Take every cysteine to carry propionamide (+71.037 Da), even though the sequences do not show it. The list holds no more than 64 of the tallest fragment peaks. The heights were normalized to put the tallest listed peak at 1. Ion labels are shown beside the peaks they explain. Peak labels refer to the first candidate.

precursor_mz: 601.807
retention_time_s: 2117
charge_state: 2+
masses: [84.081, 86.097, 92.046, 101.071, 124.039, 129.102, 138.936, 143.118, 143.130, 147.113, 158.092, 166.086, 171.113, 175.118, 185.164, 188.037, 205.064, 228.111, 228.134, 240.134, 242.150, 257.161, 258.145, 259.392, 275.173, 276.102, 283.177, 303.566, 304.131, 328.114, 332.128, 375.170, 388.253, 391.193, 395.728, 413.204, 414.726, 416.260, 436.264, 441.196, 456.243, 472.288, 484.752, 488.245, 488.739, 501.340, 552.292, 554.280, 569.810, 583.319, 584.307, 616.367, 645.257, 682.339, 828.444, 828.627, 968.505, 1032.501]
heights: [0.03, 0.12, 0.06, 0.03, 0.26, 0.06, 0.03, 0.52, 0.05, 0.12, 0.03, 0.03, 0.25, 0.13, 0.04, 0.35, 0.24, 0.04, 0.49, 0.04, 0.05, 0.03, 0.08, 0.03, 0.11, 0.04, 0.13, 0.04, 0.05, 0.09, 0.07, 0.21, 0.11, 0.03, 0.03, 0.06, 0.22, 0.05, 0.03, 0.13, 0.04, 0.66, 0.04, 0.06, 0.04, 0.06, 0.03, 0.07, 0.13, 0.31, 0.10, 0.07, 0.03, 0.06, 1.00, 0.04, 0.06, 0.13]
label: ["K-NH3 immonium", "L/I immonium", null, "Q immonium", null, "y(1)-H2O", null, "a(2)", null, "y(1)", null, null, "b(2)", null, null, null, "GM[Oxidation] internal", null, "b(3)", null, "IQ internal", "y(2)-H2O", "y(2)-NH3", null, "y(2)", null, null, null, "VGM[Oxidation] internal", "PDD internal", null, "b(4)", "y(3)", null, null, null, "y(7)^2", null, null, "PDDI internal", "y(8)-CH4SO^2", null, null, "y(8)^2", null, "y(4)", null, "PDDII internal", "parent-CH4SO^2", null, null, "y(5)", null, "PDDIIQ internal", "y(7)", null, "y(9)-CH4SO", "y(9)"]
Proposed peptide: AVGM[Oxidation]PDDIIQK, 99%
Calculated mass: 1201.6013 Da
Share of listed intensity explained: 62%
Bond coverage: 8 of 10
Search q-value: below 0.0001
Source protein: Fatty acid-binding protein, liver (FABP1, P80425)
Position in protein: 21-31
Species: Bos taurus
Order not fixed by the main ion series: A1-V2, P5-D6

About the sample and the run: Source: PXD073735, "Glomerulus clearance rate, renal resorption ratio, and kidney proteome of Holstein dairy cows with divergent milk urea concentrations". Source species: Bos taurus. The sample: strain: German Holstein; material: kidney cortex and medulla; medium: total mixed ration, 15% crude protein. Digestion protease: trypsin. Data acquired on Q Exactive HF.